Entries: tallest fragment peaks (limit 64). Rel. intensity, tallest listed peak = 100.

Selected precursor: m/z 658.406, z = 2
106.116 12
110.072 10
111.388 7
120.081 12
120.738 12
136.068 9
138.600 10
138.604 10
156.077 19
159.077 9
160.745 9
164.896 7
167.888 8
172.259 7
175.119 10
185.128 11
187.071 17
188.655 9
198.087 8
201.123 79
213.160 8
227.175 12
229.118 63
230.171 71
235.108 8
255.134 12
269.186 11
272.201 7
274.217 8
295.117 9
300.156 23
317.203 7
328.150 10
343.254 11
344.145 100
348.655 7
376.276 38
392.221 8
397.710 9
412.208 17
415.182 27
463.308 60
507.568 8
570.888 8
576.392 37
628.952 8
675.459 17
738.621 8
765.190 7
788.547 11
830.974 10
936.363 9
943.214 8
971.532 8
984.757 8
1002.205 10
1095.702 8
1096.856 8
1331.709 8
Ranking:
  DLDALIVISK[TMT6plex]: 0.99
PTMs: a TMT 6/10/11-plex tag on K10 | Formula: C57[13C]4H107N12[15N]O18 | Matched intensity: 59% | Bonds covered: 8 of 9 | Observed mass: 1314.797 Da | Residues the ladder does not order: D1-L2
Fragment matches: int. DA-CO = 159.08 | int. AL = 185.13 | int. DA = 187.07 | a2 = 201.12 | int. IV = 213.16 | int. LI = 227.18 | b2 = 229.12 | intact tag = 230.17 | int. LDA = 300.16 | b3 = 344.15 | y1 = 376.28 | b4 = 415.18 | y2 = 463.31 | y3 = 576.39 | y4 = 675.46 | y5 = 788.55

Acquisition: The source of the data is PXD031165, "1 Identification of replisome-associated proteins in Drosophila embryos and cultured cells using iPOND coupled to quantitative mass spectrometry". Species sampled: Drosophila melanogaster. Proteins were proteolysed with trypsin. Fragmentation mode: HCD.